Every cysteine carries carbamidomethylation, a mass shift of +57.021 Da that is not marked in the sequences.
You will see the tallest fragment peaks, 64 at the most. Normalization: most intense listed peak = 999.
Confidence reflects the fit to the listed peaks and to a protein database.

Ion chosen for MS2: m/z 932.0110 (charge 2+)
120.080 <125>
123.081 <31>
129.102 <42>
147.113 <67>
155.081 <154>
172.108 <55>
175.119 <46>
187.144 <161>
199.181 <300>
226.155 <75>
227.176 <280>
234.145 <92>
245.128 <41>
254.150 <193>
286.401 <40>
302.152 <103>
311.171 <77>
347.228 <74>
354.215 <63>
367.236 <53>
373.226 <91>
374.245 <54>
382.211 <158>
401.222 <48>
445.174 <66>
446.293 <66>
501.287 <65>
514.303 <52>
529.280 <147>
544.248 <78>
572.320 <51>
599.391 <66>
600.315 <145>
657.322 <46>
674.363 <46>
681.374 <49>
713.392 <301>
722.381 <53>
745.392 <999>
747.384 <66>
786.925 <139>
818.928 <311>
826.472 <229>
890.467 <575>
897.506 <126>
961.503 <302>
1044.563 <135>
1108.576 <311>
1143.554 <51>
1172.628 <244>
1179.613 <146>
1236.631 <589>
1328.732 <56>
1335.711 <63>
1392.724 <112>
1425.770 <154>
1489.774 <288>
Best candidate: LIFPGVGAFAPAM(ox)EVLSK
Estimated probability: 99%
Modified residues: oxidation on M13
Chemical formula: C88H139N19O23S
Monoisotopic mass: 1862.0012 Da
Matched intensity: 83%
Bond coverage: 14 of 17
Protein match: Imidazole glycerol phosphate synthase hisHF (KIW84_054929, A0A9D4WXC4)
Location: 91-108
Residues whose order the peaks leave open: P11-A12, M13-E14
Identified fragments:
120.080 <125> imm. F
123.081 <31> ?
129.102 <42> y1-H2O
147.113 <67> y1
155.081 <154> int(PG)
172.108 <55> ?
175.119 <46> ?
187.144 <161> ?
199.181 <300> a2
226.155 <75> ?
227.176 <280> b2
234.145 <92> y2
245.128 <41> int(FP)
254.150 <193> int(PGV)
286.401 <40> ?
302.152 <103> int(FPG)
311.171 <77> int(PGVG)
347.228 <74> y3
354.215 <63> ?
367.236 <53> ?
373.226 <91> ?
374.245 <54> b3
382.211 <158> int(PGVGA)
401.222 <48> int(FPGV)
445.174 <66> int(PAM(ox)E)
446.293 <66> y4
501.287 <65> ?
514.303 <52> ?
529.280 <147> int(PGVGAF)
544.248 <78> int(PAM(ox)EV)
572.320 <51> ?
599.391 <66> ?
600.315 <145> ?
657.322 <46> ?
674.363 <46> ?
681.374 <49> ?
713.392 <301> y15-CH4SO++
722.381 <53> y6
745.392 <999> y15++
747.384 <66> ?
786.925 <139> y16-CH4SO++
818.928 <311> y16++
826.472 <229> y8-CH4SO
890.467 <575> y8
897.506 <126> y9-CH4SO
961.503 <302> y9
1044.563 <135> ?
1108.576 <311> y10
1143.554 <51> ?
1172.628 <244> y12-CH4SO
1179.613 <146> y11
1236.631 <589> y12
1328.732 <56> ?
1335.711 <63> y13
1392.724 <112> y14
1425.770 <154> y15-CH4SO
1489.774 <288> y15

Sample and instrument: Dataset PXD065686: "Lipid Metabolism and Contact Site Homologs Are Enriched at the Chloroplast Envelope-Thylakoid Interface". Species of origin: Lathyrus oleraceus. Peptides were generated by digestion with trypsin. What were the spectra measured on? Orbitrap Eclipse.